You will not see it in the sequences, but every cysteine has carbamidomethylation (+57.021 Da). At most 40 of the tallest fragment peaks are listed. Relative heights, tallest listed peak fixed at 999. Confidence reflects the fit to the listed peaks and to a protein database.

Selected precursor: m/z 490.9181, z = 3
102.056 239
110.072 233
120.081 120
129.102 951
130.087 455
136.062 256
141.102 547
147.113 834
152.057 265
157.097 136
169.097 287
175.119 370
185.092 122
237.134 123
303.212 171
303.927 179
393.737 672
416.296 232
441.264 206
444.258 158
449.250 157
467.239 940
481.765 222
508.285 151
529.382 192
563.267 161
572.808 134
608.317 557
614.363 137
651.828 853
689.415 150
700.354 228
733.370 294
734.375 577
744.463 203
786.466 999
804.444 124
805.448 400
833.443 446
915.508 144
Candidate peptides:
#1 APSGNEEPCLLKR (0.99)
Mods: only the fixed ones
Formula: C61H103N19O21S
Theoretical neutral mass: 1469.7297 Da
Precursor error: +1.9 ppm
Cleavages seen: 10 of 12
Source protein: Filamin-C (Flnc, Q8VHX6)
Residues: 1984-1996
Protein's organism: Mus musculus
Order taken from the database: G4-E6
Fragment ions:
102.056 239 imm(E)
110.072 233 unassigned
120.081 120 unassigned
129.102 951 unassigned
130.087 455 unassigned
136.062 256 unassigned
141.102 547 a(2)
147.113 834 unassigned
152.057 265 unassigned
157.097 136 internal-PS-CO
169.097 287 b(2)
175.119 370 y(1)
185.092 122 internal-PS
237.134 123 unassigned
303.212 171 y(2)
303.927 179 unassigned
393.737 672 y(6) 2+
416.296 232 y(3)
441.264 206 unassigned
444.258 158 unassigned
449.250 157 y(7)-H2O 2+
467.239 940 y(12) 3+
481.765 222 unassigned
508.285 151 unassigned
529.382 192 y(4)
563.267 161 unassigned
572.808 134 unassigned
608.317 557 y(10) 2+
614.363 137 unassigned
651.828 853 y(11) 2+
689.415 150 y(5)
700.354 228 y(12) 2+
733.370 294 unassigned
734.375 577 unassigned
744.463 203 unassigned
786.466 999 y(6)
804.444 124 unassigned
805.448 400 unassigned
833.443 446 unassigned
915.508 144 y(7)

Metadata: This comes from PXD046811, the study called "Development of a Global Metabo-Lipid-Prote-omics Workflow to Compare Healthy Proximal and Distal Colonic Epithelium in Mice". Species of origin: Mus musculus. Recorded for this sample: genotype: wild type; health: healthy. Protease: trypsin. Note that the data were acquired on Q Exactive HF-X with HCD fragmentation.